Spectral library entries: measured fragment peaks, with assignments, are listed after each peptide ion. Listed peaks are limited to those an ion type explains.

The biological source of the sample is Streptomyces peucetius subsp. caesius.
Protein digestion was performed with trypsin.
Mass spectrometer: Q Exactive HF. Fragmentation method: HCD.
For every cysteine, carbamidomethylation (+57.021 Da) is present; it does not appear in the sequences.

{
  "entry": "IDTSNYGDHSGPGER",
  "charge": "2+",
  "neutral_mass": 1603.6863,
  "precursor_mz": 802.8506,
  "m_z": [136.075,161.093,175.119,189.088,201.124,202.082,217.082,229.118,312.156,330.167,418.155,458.236,514.215,515.258,531.245,537.731,594.755,602.288,629.271,638.269,679.787,688.797,721.342,737.301,737.805,739.348,746.309,793.841,794.339,854.376,893.386,911.397,1074.458,1171.470,1188.518,1275.539,1376.573,1491.594],
  "y": [8,5,40,6,14,13,12,45,7,15,8,35,6,51,7,17,10,61,7,19,12,47,10,8,13,86,19,13,21,16,8,100,52,8,25,19,14,7],
  "ion": ["imm Y","int(TS-CO)","y1+","int(TS)","a2+","int(SN)","int(DT)","b2+","b3-H2O+","b3+","int(DTSN)","y4+","b5-NH3+","y5+","b5+","y10++","y11++","y6+","y12-H2O++","y12++","y13-H2O++","y13++","y7-H2O+","y14-H2O++","y14-NH3++","y7+","y14++","p-H2O++","p-NH3++","y8+","y9-H2O+","y9+","y10+","y11-NH3+","y11+","y12+","y13+","y14+"]
}
How sure: 99%

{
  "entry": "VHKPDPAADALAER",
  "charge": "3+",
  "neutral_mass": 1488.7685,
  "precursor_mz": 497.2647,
  "m_z": [110.072,112.088,158.093,175.119,237.135,375.200,488.280,559.326,674.356,745.391],
  "y": [38,10,13,100,19,18,12,15,26,18],
  "ion": ["imm H","imm R-NH3","y1-NH3+","y1+","b2+","y3+","y4+","y5+","b6+","b7+"]
}
How sure: 99%

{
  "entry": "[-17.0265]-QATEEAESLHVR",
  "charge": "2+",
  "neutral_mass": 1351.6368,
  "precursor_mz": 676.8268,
  "m_z": [102.055,110.072,155.082,158.093,173.093,175.119,183.076,203.103,213.088,231.098,241.082,256.130,259.092,266.114,274.187,284.124,312.120,330.132,342.131,360.140,394.221,395.156,406.226,411.246,413.166,461.744,470.748,524.202,524.331,526.266,542.211,595.235,611.362,613.250,667.828,722.394,740.405,811.443,922.481,923.470,940.487,1069.536],
  "y": [31,12,5,7,5,59,21,13,20,42,14,6,24,18,27,36,7,9,10,26,7,53,10,46,18,10,6,13,21,9,15,7,79,8,6,6,77,100,13,9,58,7],
  "ion": ["imm E","imm H","a2+","y1-NH3+","int(AT)","y1+","b2+","int(TE-CO)","int(TE-H2O)","int(TE)","int(EE-H2O)","a3+","int(EE)","b3-H2O+","y2+","b3+","int(EEA-H2O)","int(EEA)","int(TEE-H2O)","int(TEE)","y3-NH3+","b4-H2O+","y7++","y3+","b4+","y8-H2O++","y8++","b5-H2O+","y4+","y9-H2O++","b5+","b6-H2O+","y5+","b6+","p-H2O++","y6-H2O+","y6+","y7+","y8-H2O+","y8-NH3+","y8+","y9+"]
}
How sure: 99%

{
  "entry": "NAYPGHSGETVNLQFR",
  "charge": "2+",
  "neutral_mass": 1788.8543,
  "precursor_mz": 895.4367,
  "m_z": [136.076,158.092,167.093,175.119,186.088,195.088,225.099,292.140,322.187,331.141,332.126,349.151,379.173,450.250,563.333,565.238,635.321,644.324,672.836,677.376,712.356,721.363,776.436,794.390,802.893,860.471,877.495,886.438,1006.528,1063.555,1132.570,1150.587,1287.638,1344.668,1423.700,1424.691,1441.718],
  "y": [62,41,4,24,58,7,11,23,9,7,10,51,12,13,7,9,18,31,9,19,34,82,7,7,18,5,28,5,6,49,6,85,10,21,7,8,100],
  "ion": ["imm Y","a2+","int(GH-CO)","y1+","b2+","int(GH)","int(HS)","int(PGH)","y2+","b3-H2O+","b3-NH3+","b3+","int(PGHS)","y3+","y4+","int(PGHSGE)","y11-H2O++","y11++","y12++","y5+","y13-H2O++","y13++","y6+","y14-NH3++","y14++","y7-NH3+","y7+","p-H2O++","y8+","y9+","y10-H2O+","y10+","y11+","y12+","y13-H2O+","y13-NH3+","y13+"]
}
How sure: 99%

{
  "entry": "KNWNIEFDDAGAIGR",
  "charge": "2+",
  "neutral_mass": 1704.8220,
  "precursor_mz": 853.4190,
  "m_z": [120.081,159.092,175.119,187.071,226.119,232.140,243.146,301.129,345.225,412.201,429.224,473.287,526.242,544.322,639.328,659.346,774.376,844.907,845.413,921.445,1032.486,1050.486,1163.569,1260.594,1277.619,1463.696,1577.733],
  "y": [10,15,45,14,26,17,15,29,9,12,14,14,22,81,13,40,25,13,17,60,16,100,46,10,48,48,27],
  "ion": ["imm F","imm W","y1+","int(DA)","b2-NH3+","y2+","b2+","int(NW)","y3+","b3-NH3+","b3+","y5+","b4-NH3+","y6+","b5-NH3+","y7+","y8+","p-NH3++","p-NH3++ isotope","y9+","y10-H2O+","y10+","y11+","y12-NH3+","y12+","y13+","y14+"]
}
How sure: 99%